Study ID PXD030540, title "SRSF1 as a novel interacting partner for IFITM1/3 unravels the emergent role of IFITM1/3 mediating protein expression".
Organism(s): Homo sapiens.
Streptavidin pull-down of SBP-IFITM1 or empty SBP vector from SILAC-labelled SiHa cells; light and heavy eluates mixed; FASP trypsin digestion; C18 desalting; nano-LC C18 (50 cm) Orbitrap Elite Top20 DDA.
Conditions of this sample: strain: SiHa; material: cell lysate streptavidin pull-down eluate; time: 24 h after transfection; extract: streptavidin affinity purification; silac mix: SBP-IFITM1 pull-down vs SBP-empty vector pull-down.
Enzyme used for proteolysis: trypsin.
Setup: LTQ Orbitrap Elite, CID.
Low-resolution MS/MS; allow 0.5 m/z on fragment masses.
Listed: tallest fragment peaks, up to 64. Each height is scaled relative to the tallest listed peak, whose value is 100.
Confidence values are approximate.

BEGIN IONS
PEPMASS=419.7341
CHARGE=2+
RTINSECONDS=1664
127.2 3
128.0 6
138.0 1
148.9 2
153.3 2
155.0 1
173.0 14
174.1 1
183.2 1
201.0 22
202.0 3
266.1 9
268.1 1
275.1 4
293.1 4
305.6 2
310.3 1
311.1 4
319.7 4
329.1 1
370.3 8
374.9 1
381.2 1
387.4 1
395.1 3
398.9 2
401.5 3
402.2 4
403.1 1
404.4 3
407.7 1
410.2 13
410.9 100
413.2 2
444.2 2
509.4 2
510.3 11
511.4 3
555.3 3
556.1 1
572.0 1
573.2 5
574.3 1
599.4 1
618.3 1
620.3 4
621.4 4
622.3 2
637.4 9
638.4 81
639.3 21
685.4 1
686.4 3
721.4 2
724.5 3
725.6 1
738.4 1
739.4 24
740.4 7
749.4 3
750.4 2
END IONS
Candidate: VTQDELK(+6)
Confidence: very high
Also possible: nothing close
Theoretical neutral mass: 837.4539 Da; Intensity explained: 76%; Source protein: Nucleolin (NCL, P19338); Taxon: Homo sapiens; Precursor neutral mass: 837.454 Da
Peak annotations:
266.1: y2
395.1: y3
510.3: y4
638.4: y5
319.7: y5++
739.4: y6
370.3: y6++
201.0: b2
573.2: b5
686.4: b6
620.3: y5-H2O
721.4: y6-H2O
311.1: b3-H2O
555.3: b5-H2O
173.0: a2
410.9: parent-H2O++
511.4: y4 M+1
574.3: b5 M+1
639.3: y5 M+1
740.4: y6 M+1